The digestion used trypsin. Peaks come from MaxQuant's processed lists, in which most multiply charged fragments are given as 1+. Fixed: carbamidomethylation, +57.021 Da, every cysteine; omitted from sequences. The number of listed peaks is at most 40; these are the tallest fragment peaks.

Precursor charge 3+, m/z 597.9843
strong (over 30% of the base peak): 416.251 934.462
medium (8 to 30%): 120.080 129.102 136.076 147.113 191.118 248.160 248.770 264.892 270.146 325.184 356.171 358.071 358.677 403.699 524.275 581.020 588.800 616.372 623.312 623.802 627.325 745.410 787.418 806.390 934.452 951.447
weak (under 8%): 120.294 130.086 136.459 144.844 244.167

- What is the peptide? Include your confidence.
  AFHALHEQIESIPATK
Estimated probability: 99%

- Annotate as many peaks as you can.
  120.080 immonium F
129.102 y1-H2O
130.086 y1-NH3
147.113 y1
191.118 a2
248.160 y2
270.146 int PAT
356.171 b3
403.699 b7²⁺
416.251 y4
524.275 b9²⁺
588.800 b10²⁺
616.372 y6
623.312 b11-H2O²⁺
623.802 b11-NH3²⁺
745.410 y7
787.418 y14²⁺
806.390 b7
934.452 b8

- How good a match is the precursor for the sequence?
  The error is -0.3 ppm relative to the theoretical m/z of 597.9845.